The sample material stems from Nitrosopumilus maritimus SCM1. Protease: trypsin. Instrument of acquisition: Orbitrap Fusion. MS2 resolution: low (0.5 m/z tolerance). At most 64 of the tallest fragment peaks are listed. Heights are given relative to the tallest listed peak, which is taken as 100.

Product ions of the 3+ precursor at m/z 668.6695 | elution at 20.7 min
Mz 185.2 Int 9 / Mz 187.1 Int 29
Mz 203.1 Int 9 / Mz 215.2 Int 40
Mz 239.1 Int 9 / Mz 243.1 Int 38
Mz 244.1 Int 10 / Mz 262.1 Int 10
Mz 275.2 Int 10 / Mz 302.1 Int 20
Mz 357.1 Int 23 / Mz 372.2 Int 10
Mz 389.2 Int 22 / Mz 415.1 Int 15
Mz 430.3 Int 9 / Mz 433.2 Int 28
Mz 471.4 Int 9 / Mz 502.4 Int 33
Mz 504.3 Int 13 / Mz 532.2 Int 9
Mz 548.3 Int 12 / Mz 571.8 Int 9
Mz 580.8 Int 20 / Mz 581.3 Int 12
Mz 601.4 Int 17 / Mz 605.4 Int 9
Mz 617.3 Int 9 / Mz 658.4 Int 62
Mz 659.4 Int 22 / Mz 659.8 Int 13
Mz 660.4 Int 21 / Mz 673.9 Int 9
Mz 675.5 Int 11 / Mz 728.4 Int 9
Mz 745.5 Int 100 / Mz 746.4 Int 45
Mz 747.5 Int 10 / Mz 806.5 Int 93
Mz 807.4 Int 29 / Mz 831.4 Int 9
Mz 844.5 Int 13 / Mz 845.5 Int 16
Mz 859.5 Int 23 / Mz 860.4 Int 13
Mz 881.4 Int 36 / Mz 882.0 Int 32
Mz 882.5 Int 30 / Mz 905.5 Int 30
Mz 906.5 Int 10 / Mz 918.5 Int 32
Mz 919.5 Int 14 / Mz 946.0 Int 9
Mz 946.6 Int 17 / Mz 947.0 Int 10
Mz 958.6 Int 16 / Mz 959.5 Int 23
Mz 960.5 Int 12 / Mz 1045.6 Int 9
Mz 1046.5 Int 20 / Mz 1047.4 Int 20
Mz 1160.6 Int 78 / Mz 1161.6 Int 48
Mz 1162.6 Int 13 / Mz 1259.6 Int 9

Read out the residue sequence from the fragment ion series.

Precursor: m/z 668.6695; charge: 3+; neutral mass: 2002.987 Da.

y fragments, read from the C-terminus, starting with one water and one proton (19.018):
y2 275.2: +256.2 = maybe K/Q + K/Q
y3 389.2: +114.0 = N
y4 502.4: +113.2 = L/I
y5 601.4: +99.0 = V
y6 658.4: +57.0 = G
y7 745.5: +87.1 = S
y8 844.5: +99.0 = V
y9 959.5: +115.0 = D
y10 1046.5: +87.0 = S
Whole peptide (MH+) minus the last y ion: 957.5 = residues left unassigned

b ions, from the N-terminus, starting at a proton (1.007):
b2 243.1: +242.1 = a gap consistent with E + L/I, or K/Q + N
b ion 859.5: +616.4 = residues left unassigned
b ion 958.6: +99.1 = V
b ion 1045.6: +87.0 = S
b ion 1160.6: +115.0 = D
b ion 1259.6: +99.0 = V

Together the steps give [242.1][616.4]VSDVSGVLN[256.2], with each open stretch written as its mass. L is written for L/I.

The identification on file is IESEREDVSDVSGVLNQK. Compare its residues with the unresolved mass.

IE accounts for the 242.1 gap (calc. 242.127).
SERED accounts for the 616.4 gap (calc. 616.245).
QK accounts for the 256.2 gap (calc. 256.154).
Whole peptide: calculated 2002.981 Da, measured 2002.987.

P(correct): 99%
Peak labels: 745.5 is y(7), 1160.6 is b(10), 658.4 is y(6), 1161.6 is b(10) iso1, 746.4 is y(7) iso1, 215.2 is a(2), 243.1 is b(2), 881.4 is y(16)(2+), 502.4 is y(4), 859.5 is b(7), 959.5 is y(9), 659.4 is y(6) iso1, 389.2 is y(3), 580.8 is b(10)(2+), 1046.5 is y(10), 601.4 is y(5), 958.6 is b(8), 860.4 is b(7) iso1, 844.5 is y(8), 960.5 is y(9) iso1, 372.2 is y(3)-NH3, 275.2 is y(2), 571.8 is b(10)-H2O(2+), 673.9 is b(12)(2+), 1259.6 is b(11), 430.3 is b(7)(2+), 1045.6 is b(9), 946.0 is y(17)(2+), 831.4 is a(7), 728.4 is y(7)-NH3